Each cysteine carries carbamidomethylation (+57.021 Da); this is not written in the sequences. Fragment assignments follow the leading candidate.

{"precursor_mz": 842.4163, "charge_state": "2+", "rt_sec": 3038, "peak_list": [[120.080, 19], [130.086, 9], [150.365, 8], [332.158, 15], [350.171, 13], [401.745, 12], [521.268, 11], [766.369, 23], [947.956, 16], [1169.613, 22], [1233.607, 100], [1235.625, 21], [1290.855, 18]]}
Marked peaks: y4+ 521.268, y7+ +TGS 766.369, y11+ 1233.607, b3+ +TTF 350.171, y1-NH3+ 130.086, y11-CH4SO+ 1169.613, b3-H2O+ 332.158, imm F 120.080
Match: TTFTPEQLTGSM[Oxidation]LNK
Assignment confidence: highly likely, 90%
Modifications: oxidation on M12; Chemical formula: C72H118N18O26S; Mass error: -0.3 ppm; Intensity explained: 74%; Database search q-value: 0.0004; Precursor neutral mass: 1682.818 Da; Order not fixed by the main ion series: T1-F3, P5-L8, T9-S11, M12-K15

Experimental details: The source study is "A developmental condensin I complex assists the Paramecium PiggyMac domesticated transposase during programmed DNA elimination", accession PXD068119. Origin (species): Paramecium tetraurelia. Digestion protease: trypsin. Data were collected on timsTOF Pro 2.